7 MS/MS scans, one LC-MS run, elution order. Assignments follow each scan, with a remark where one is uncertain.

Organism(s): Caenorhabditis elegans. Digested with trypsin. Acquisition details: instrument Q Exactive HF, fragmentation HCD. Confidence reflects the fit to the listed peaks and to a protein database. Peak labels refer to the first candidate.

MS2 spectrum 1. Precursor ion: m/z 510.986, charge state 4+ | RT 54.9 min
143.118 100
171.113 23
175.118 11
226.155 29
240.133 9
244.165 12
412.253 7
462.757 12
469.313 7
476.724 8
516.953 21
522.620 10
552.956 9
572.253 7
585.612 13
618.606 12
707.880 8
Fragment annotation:
a_2: 143.118
b_2: 171.113
y_2-H2O: 226.155
y_2: 244.165
y_7²⁺: 412.253
y_4: 469.313
y_12²⁺: 707.880
Proposed peptide: AVEC[+57.0215]S[+79.9663]PQKAS[+79.9663]PEKPKPK
Probability correct: 85%
Modifications: carbamidomethylation on C4, phosphorylation on S5 and phosphorylation on S10
Source protein: DNA polymerase delta subunit 3 (CELE_R04F11.3, Q21730)
Position in protein: 343-359
Residues the ladder does not order: A1-V2, E3-S5, P6-S10, P11-K13, P14-K15, P16-K17

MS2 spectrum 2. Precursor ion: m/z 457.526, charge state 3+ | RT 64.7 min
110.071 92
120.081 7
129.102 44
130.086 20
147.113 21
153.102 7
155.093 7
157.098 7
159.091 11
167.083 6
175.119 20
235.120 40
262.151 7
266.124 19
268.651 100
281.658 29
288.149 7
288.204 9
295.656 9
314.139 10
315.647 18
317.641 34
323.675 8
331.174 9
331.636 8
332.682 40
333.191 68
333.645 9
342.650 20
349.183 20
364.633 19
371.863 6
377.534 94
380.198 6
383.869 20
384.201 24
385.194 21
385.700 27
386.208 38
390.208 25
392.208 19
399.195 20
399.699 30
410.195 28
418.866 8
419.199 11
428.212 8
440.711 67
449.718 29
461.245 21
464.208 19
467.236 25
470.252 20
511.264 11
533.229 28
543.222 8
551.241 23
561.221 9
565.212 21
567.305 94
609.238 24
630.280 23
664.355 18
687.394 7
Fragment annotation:
imm(H): 110.071
y_1-H2O: 129.102
y_1-NH3: 130.086
y_1: 147.113
imm(W): 159.091
y_5²⁺: 332.682
y_2: 333.191
y_3: 470.252
y_4: 567.305
b_5-H3PO4: 609.238
y_5: 664.355
Proposed peptide: T[+79.9663]RSTT[+79.9663]PPHWK
Probability correct: 30%
Not ruled out: TRST[+79.9663]T[+79.9663]PPHWK (prob. 15%); TRS[+79.9663]TT[+79.9663]PPHWK (prob. 15%); T[+79.9663]RST[+79.9663]TPPHWK (prob. 10%)

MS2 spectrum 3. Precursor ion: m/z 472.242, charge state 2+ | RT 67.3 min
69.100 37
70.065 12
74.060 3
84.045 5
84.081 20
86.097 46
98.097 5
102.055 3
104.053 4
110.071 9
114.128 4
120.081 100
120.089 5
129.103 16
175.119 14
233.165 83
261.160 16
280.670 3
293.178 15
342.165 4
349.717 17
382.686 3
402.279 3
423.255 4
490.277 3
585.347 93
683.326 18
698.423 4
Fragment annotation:
imm(K-NH3): 84.081
imm(L/I): 86.097
imm(F): 120.081
y_1: 175.119
a_2: 233.165
b_2: 261.160
y_6-H3PO4²⁺: 293.178
y_6²⁺: 342.165
y_7-H3PO4²⁺: 349.717
y_3: 402.279
precursor-H3PO4²⁺: 423.255
y_6-H3PO4: 585.347
y_6: 683.326
y_7-H3PO4: 698.423
Proposed peptide: FLGGS[+79.9663]VKR
Probability correct: 70%

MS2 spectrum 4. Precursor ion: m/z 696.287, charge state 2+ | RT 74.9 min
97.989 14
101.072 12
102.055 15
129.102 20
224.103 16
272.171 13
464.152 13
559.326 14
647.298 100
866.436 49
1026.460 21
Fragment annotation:
y_2: 272.171
y_5: 559.326
precursor-H3PO4²⁺: 647.298
y_8: 866.436
y_9: 1026.460
Proposed peptide: S[+79.9663]PTC[+57.0215]SGYSSLPR
Probability correct: 85%
Modifications: phosphorylation on S1 and carbamidomethylation on C4
Source protein: Echinoderm microtubule-associated protein-like elp-1 (elp-1, O45487)
Position in protein: 81-92
Residues the ladder does not order: S1-T3, S5-Y7, S8-L10, P11-R12

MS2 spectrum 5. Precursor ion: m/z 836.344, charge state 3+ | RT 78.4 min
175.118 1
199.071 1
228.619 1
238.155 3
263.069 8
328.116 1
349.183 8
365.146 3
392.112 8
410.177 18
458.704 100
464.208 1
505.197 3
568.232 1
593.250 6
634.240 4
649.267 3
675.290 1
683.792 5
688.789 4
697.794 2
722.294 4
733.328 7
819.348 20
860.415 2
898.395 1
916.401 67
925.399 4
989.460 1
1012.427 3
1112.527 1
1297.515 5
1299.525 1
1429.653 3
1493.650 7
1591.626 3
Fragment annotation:
y_1: 175.118
b_2-CH4SO: 199.071
b_2: 263.069
b_3-CH4SO: 328.116
y_3: 349.183
b_3: 392.112
y_7²⁺: 410.177
y_8²⁺: 458.704
y_4: 464.208
b_4: 505.197
y_5: 593.250
b_5: 634.240
b_11-H3PO4²⁺: 649.267
b_12-H3PO4²⁺: 697.794
y_6: 722.294
y_7: 819.348
y_8-H2O: 898.395
y_8: 916.401
b_7: 925.399
b_8: 1012.427
y_10: 1112.527
b_11-H3PO4: 1297.515
b_13-H3PO4: 1493.650
b_13: 1591.626
Proposed peptide: M[+15.9949]DELEKYSSES[+79.9663]PVPPEEDSSR
Probability correct: 70%
Not ruled out: M[+15.9949]DELEKYSS[+79.9663]ESPVPPEEDSSR (prob. 25%)
Source protein: AO13 ankyrin (unc-44, Q17343)
Position in protein: 5760-5780

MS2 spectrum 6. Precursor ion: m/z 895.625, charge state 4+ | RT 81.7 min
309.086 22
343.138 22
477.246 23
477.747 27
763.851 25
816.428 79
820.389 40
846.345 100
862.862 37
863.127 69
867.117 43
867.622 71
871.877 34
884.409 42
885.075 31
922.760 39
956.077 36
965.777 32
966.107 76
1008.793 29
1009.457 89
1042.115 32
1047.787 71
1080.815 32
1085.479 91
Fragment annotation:
b_3: 343.138
y_9²⁺: 477.246
y_9²⁺ iso1: 477.747
y_14²⁺: 763.851
y_8: 816.428
y_15²⁺: 820.389
y_30⁴⁺: 867.117
Proposed peptide: NNNDEEDGS[+79.9663]DEERDKIIEEEGEHGSNGNLVR
Probability correct: 60%

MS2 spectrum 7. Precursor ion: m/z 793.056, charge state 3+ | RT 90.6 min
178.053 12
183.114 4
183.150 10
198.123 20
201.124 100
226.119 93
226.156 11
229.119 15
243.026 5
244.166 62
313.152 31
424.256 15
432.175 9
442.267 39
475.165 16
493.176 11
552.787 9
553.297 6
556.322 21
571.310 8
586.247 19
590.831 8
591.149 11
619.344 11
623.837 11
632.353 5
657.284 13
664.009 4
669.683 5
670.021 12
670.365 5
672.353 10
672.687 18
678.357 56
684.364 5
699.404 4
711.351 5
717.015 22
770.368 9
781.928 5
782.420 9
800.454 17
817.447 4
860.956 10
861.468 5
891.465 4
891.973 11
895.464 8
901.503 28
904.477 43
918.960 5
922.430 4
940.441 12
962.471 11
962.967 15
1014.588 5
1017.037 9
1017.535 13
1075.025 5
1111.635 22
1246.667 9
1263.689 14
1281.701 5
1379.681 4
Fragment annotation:
a_2: 201.124
y_2-H2O: 226.156
b_2: 229.119
y_2: 244.166
internal PQS: 313.152
y_4-H2O: 424.256
y_4: 442.267
y_5-H2O: 553.297
y_10²⁺: 556.322
y_5: 571.310
internal PQSSAD: 586.247
y_11-H3PO4²⁺: 590.831
y_6: 699.404
y_20³⁺: 717.015
y_7: 800.454
y_8: 901.503
y_17²⁺: 918.960
y_18²⁺: 962.471
y_18²⁺ iso1: 962.967
y_9: 1014.588
y_20²⁺: 1075.025
y_10: 1111.635
y_12-H3PO4: 1281.701
y_12: 1379.681
Proposed peptide: DIPQSSADALTS[+79.9663]PITTKEPTPK
Probability correct: 95%
Modifications: phosphorylation on S12
Source protein: JNK-interacting protein (unc-16, P34609)
Position in protein: 275-296
Residues the ladder does not order: D1-I2, P3-Q4, S6-L10, T11-S12, P19-T20, P21-K22